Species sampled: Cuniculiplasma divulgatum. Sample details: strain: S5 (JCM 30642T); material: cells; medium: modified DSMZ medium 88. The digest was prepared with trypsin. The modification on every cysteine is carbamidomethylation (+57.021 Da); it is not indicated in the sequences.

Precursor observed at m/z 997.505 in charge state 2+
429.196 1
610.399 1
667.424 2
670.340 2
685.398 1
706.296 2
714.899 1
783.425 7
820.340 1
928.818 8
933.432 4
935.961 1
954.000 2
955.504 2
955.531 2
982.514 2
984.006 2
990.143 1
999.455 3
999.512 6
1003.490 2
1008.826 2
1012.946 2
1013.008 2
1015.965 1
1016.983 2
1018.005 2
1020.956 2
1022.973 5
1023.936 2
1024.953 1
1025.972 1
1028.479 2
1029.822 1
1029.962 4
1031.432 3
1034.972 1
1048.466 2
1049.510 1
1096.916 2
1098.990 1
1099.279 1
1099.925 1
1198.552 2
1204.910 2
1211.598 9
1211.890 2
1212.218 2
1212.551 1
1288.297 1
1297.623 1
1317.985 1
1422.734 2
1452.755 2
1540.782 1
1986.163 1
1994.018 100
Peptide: EADLIQLPYLEEIYER
Certainty: very likely, 90%
Not ruled out: none in contention
Bond coverage: 4 of 15
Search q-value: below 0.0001
Precursor neutral mass: 1992.995 Da
Ion assignments: y9 1211.598, y11 1452.755, b4 429.196, b6 670.340, b7 783.425, p 1994.018